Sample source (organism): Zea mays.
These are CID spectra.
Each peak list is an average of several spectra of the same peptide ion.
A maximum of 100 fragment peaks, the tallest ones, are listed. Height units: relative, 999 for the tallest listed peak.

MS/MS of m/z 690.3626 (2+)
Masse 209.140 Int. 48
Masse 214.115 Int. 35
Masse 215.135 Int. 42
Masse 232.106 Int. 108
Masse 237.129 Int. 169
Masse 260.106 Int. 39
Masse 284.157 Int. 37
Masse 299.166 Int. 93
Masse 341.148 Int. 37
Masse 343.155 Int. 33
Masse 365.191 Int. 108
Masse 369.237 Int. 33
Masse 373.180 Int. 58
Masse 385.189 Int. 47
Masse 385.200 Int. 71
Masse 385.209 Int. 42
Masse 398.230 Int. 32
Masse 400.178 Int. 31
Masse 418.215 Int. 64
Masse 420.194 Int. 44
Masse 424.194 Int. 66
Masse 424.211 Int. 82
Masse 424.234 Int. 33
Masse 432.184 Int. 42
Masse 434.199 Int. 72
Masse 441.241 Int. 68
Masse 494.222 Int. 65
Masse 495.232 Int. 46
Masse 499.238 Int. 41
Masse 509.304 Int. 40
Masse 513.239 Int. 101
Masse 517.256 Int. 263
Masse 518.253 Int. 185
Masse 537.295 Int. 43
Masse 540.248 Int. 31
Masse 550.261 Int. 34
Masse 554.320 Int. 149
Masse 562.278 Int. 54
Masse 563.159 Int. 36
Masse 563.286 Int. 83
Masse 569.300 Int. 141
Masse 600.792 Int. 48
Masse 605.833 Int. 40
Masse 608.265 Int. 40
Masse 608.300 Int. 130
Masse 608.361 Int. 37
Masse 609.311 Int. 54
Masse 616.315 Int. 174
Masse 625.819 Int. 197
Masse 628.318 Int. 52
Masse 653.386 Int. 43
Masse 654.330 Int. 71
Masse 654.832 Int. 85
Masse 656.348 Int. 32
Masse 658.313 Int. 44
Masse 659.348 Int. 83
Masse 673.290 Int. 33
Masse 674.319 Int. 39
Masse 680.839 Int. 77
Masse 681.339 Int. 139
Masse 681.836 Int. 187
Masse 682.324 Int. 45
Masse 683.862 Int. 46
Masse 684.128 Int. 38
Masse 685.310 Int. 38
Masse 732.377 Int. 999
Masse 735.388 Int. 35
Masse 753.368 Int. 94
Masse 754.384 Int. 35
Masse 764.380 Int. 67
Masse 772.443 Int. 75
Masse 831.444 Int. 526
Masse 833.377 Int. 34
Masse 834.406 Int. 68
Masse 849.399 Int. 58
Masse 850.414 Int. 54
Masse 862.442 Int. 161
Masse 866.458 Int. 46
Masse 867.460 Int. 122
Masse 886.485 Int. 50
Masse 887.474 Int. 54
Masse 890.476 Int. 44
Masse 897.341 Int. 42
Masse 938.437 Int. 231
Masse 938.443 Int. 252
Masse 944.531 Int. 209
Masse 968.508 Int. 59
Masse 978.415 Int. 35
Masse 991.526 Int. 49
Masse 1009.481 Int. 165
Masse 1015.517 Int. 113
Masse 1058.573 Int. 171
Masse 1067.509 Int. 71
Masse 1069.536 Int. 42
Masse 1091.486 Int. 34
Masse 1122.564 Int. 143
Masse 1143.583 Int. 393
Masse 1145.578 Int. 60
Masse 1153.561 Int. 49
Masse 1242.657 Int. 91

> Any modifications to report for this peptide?
No, none to report.

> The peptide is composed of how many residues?
Peptide length = 12 residues.

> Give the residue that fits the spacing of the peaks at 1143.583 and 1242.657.
Between the peaks lies a gap of 99.074, matching valine (V), for which the residue mass is 99.068.

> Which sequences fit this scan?
HVQENLGALGWR
P(correct): 99%

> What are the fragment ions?
209.140 (a2); 237.129 (b2); 299.166 (int GALG); 365.191 (b3); 418.215 (y3); 494.222 (b4); 499.238 (y9-H2O^2+); 563.286 (y10-H2O^2+); 608.265 (b5); 659.348 (y6); 681.339 (p-H2O^2+); 681.836 (p-NH3^2+); 772.443 (y7); 849.399 (b8); 850.414 (b8 13C); 886.485 (y8); 887.474 (y8 13C); 944.531 (b9-H2O); 1015.517 (y9); 1143.583 (y10); 1242.657 (y11)

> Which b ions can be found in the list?
b2, b3, b4, b5 and b8.

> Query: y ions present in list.
y3, y6, y7, y8, y9, y10 and y11.